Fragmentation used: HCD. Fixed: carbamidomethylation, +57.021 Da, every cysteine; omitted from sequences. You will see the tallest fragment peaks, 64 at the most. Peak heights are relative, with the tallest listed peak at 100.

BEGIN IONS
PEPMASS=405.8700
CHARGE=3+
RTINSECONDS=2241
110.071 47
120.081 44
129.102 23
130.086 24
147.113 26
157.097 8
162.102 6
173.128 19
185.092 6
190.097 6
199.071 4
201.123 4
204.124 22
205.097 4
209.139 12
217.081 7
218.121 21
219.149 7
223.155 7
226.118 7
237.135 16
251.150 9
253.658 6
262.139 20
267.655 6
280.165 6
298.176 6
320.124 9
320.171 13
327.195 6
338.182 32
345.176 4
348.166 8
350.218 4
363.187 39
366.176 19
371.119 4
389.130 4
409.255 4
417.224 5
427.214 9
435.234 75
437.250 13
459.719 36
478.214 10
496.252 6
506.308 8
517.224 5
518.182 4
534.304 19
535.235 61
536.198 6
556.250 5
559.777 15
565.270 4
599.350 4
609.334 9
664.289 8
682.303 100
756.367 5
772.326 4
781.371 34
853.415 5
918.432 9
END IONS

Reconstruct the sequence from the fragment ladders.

The precursor's neutral mass is 1214.588 Da, given m/z 405.8700 and charge 3+.

y series, C-terminal end first, starting from the mass of water plus a proton (19.018):
y1 147.113: +128.095 = K
y2 262.139: +115.026 = D
y3 363.187: +101.048 = T
y4 478.214: +115.027 = D
y5 535.235: +57.021 = G
y6 682.303: +147.068 = F
y7 781.371: +99.068 = V
y8 918.432: +137.061 = H
Intact peptide (MH+) less the final y ion: 297.16 = a gap, not read here

b ions, from the N-terminus, starting at a proton (1.007):
b2 185.092: +184.085 = a gap that may be P + S (this step gives no order)
b3 298.176: +113.084 = L/I
b4 435.234: +137.058 = H
b5 534.304: +99.070 = V
b 853.415: +319.111 = a gap, not read here
Interval from the last b ion to the full peptide (MH+ less H2O): 344.17 = a gap, not read here

These steps get as far as [184.085 Da]LHVFGDTDK, leaving the gaps open. L is written for L/I.

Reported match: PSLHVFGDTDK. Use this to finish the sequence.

Gap 184.085 -> PS (184.085)
Total: 1214.593 Da calculated, 1214.588 Da from the precursor.

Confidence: 0.99
Peak labels: 110.071 H immonium; 120.081 F immonium; 129.102 y1-H2O; 130.086 y1-NH3; 147.113 y1; 157.097 a2; 173.128 int. SL-CO; 185.092 b2; 199.071 int. DT-H2O; 201.123 int. SL; 205.097 int. FG; 209.139 int. HV-CO; 217.081 int. DT; 218.121 b4^2; 223.155 int. LH-CO; 237.135 int. HV; 251.150 int. LH; 262.139 y2; 267.655 b5^2; 280.165 b3-H2O; 298.176 b3; 320.124 int. FGD; 320.171 int. SLH-H2O; 338.182 int. SLH; 345.176 y3-H2O; 350.218 int. LHV; 363.187 y3; 389.130 int. GDTD; 417.224 b4-H2O; 427.214 b8^2; 435.234 b4; 437.250 int. SLHV; 459.719 y8^2; 478.214 y4; 506.308 a5; 517.224 y5-H2O; 534.304 b5; 535.235 y5; 559.777 y10^2; 664.289 y6-H2O; 682.303 y6; 781.371 y7; 853.415 b8; 918.432 y8